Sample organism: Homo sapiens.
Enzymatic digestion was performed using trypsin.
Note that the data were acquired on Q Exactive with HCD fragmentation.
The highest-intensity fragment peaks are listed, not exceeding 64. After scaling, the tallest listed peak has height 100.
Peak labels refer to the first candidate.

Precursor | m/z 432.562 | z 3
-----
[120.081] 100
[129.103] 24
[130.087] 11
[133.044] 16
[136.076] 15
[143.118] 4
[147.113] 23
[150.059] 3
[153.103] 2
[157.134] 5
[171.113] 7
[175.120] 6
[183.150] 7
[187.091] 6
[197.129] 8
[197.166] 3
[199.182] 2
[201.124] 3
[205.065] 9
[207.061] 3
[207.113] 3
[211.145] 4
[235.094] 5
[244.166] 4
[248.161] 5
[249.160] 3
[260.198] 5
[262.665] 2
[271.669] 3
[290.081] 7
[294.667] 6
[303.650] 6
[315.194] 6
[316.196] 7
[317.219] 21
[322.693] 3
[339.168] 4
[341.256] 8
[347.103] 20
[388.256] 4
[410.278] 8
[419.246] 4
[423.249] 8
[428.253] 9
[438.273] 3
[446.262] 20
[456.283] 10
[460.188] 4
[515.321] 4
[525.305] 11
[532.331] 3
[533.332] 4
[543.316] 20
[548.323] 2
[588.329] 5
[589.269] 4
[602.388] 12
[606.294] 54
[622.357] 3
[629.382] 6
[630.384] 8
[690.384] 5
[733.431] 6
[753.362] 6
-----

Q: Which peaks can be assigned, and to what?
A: 147.113 is y1 | 260.198 is y2 | 317.219 is y3 | 446.262 is y4 | 606.294 is y5 | 303.650 is y5^2 | 753.362 is y6 | 341.256 is b3 | 456.283 is b4 | 543.316 is b5 | 690.384 is b6 | 129.103 is y1-18 | 130.087 is y1-17 | 428.253 is y4-18 | 589.269 is y5-17 | 211.145 is b2-17 | 438.273 is b4-18 | 525.305 is b5-18 | 515.321 is a5 | 143.118 is internal GL-28 | 171.113 is internal GL | 290.081 is internal C(cam)E | 347.103 is internal C(cam)EG | 460.188 is internal C(cam)EGL | 120.081 is F immonium | 133.044 is C(cam) immonium

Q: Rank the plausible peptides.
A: KVLDSFC(cam)EGLK
Certainty: 0.99

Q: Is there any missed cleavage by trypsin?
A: Yes, 1: after K1.

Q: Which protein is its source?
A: Hemoglobin fetal subunit beta (P02081, Bos taurus), residues 65 to 75.

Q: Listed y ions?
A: y1, y2, y3, y4, y5 and y6.

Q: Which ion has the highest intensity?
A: m/z 120.081 is labelled F immonium, which refers to the immonium ion of phenylalanine.